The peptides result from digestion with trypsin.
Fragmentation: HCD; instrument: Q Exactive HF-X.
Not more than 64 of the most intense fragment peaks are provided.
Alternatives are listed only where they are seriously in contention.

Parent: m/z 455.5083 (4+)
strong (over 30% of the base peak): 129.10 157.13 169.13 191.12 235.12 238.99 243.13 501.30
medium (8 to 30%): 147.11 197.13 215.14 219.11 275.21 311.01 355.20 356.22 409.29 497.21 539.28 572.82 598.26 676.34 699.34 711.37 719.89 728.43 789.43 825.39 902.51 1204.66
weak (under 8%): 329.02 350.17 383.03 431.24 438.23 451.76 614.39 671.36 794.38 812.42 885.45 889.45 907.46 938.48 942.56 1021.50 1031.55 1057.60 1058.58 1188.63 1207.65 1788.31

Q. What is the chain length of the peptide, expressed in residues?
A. It has 16 residues.

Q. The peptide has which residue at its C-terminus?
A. Lysine [K].

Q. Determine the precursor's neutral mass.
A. Take the m/z, subtract 1.00728, multiply what remains by 4, and you get 1818.004 Da.

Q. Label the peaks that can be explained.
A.
147.11 y1
275.21 y2
501.30 y4
614.39 y5
728.43 y6
942.56 y8
1057.60 y9
1204.66 y10
671.36 y11^2
719.89 y12^2
129.10 y1-H2O
711.37 y12-NH3^2
157.13 a2
355.20 internal-PEK
431.24 internal-PVPH
497.21 internal-PHFD
598.26 internal-PHFDT

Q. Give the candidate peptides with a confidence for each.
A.
- ALPVPHFDTINLPEKK - 0.99
Likely interfering peptide: AFLEILHTYQK (3+, m/z 454.92): b2 219.11, y3 438.23, y4 539.28, y5 676.34, y6 789.43, y7 902.51, y8 1031.55